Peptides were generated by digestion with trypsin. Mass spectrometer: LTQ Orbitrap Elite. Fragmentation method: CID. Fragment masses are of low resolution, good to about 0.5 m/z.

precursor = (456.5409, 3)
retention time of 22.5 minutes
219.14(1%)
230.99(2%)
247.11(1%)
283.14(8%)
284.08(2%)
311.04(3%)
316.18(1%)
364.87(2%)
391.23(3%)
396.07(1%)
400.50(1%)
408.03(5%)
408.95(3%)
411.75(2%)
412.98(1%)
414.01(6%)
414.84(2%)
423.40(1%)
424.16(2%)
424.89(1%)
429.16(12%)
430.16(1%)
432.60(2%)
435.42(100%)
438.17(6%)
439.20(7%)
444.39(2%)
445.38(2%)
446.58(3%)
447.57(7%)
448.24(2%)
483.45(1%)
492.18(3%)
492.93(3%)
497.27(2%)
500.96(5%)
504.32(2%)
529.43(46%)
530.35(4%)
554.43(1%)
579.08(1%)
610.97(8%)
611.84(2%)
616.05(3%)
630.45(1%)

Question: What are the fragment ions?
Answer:
- 391.23: y3 +PM[+15.9949]K
- 500.96: y9++
- 529.43: y10++ +G
- 610.97: y11++ +Y
- 311.04: b2 +M[+15.9949]Y
- 283.14: a2

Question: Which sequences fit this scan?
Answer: {"M[+15.9949]YGGQSSHIPM[+15.9949]K": 0.99}

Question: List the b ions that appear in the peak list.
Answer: b2.